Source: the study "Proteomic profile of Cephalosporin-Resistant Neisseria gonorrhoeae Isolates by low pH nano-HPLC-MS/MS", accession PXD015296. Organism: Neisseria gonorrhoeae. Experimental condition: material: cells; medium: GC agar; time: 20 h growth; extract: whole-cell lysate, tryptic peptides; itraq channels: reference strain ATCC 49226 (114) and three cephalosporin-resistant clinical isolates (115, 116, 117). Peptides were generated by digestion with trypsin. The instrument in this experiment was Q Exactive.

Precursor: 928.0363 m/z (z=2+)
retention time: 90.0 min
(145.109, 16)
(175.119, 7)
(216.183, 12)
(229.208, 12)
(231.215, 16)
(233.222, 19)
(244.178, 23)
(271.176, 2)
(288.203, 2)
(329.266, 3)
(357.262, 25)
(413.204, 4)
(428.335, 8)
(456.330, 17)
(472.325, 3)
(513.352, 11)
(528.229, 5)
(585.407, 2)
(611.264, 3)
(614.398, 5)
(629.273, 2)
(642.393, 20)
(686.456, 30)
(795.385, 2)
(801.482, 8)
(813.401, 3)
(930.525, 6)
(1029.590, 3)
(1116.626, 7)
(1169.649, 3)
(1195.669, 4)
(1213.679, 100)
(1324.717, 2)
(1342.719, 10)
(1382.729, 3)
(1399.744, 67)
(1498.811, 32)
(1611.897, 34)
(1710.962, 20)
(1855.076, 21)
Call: [iTRAQ4plex]-VLVGEPSVEDTIAILR - secure
Elemental formula: C80[13C]3H143N20[15N]O26
Calculated monoisotopic mass: 1854.0584 Da
Precursor mass error: -0.2 ppm
Intensity explained: 86%
Bonds covered: 14 of 15
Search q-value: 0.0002
Fragment assignments:
145.109	whole tag
175.119	y1
216.183	a1
244.178	b1
271.176	y2-NH3
288.203	y2
329.266	a2
357.262	b2
413.204	int. EPSV
428.335	a3
456.330	b3
472.325	y4
513.352	b4
528.229	int. PSVED
585.407	y5
614.398	a5
629.273	int. PSVEDT
642.393	b5
686.456	y6
801.482	y7
930.525	y8
1029.590	y9
1116.626	y10
1195.669	y11-H2O
1213.679	y11
1324.717	y12-H2O
1342.719	y12
1399.744	y13
1498.811	y14
1611.897	y15
1855.076	p